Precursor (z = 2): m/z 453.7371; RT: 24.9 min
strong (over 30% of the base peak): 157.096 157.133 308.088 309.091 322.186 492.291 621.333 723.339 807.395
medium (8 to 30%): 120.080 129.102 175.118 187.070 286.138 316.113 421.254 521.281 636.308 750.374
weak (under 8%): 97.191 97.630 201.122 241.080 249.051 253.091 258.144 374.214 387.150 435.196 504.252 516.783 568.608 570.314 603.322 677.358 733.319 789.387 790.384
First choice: VGEEAVFR
Chance of being right: 99%
Modified residues: none
Theoretical neutral mass: 905.4607 Da
Precursor error: -1.1 ppm
Precursor neutral mass: 905.460 Da
Residues the ladder does not order: none
Annotated peaks: 120.08 immonium F, 129.10 a2, 157.10 b2, 175.12 y1, 187.07 int GE, 258.14 a3, 286.14 b3, 316.11 int GEE, 322.19 y2, 387.15 int GEEA, 421.25 y3, 492.29 y4, 603.32 y5-H2O, 621.33 y5, 750.37 y6, 789.39 y7-H2O, 790.38 y7-H2O iso1, 807.40 y7

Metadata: The sample was taken from Mycolicibacterium smegmatis. Experimental condition: material: cells; genotype: ApeB-FLAG; treatment: anhydrotetracycline induction; dose: 10 ng/mL anhydrotetracycline; time: stationary phase (24 h); medium: Middlebrook 7H9 with 0.2% glycerol and 0.05% Tween 80; extract: anti-FLAG immunoprecipitation eluate. The proteins underwent trypsin digestion. Note that the data were acquired on Orbitrap Fusion Lumos with HCD fragmentation.